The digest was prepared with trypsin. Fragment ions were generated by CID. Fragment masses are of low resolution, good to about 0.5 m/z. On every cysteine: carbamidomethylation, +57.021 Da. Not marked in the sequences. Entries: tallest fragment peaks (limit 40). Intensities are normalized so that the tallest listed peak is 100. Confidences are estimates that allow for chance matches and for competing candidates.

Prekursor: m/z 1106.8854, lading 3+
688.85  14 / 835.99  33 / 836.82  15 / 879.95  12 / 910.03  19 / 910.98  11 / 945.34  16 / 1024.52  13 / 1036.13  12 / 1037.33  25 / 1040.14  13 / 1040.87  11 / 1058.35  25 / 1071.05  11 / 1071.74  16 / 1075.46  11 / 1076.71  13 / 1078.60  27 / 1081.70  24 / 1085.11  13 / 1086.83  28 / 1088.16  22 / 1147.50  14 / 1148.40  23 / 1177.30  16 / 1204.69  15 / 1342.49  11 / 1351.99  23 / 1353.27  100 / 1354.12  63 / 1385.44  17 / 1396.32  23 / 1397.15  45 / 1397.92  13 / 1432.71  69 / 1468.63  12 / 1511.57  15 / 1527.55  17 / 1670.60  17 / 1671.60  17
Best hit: SPLSAASPAELPTEGAFPDGVEDISTLLADVAR with a sodium ion in place of a proton (+21.982 Da) (unlocalised) [0.40]
Peak identities:
688.85  14 <none> / 835.99  33 <y16++> / 836.82  15 <none> / 879.95  12 <none> / 910.03  19 <none> / 910.98  11 <none> / 945.34  16 <y9> / 1024.52  13 <b11> / 1036.13  12 <none> / 1037.33  25 <none> / 1040.14  13 <none> / 1040.87  11 <none> / 1058.35  25 <y10> / 1071.05  11 <none> / 1071.74  16 <none> / 1075.46  11 <none> / 1076.71  13 <none> / 1078.60  27 <none> / 1081.70  24 <none> / 1085.11  13 <none> / 1086.83  28 <none> / 1088.16  22 <none> / 1147.50  14 <none> / 1148.40  23 <y22++> / 1177.30  16 <none> / 1204.69  15 <y23++> / 1342.49  11 <none> / 1351.99  23 <none> / 1353.27  100 <y26++> / 1354.12  63 <none> / 1385.44  17 <b28-H2O++> / 1396.32  23 <none> / 1397.15  45 <y27++> / 1397.92  13 <none> / 1432.71  69 <none> / 1468.63  12 <none> / 1511.57  15 <y30++> / 1527.55  17 <none> / 1670.60  17 <y16> / 1671.60  17 <y16 13C>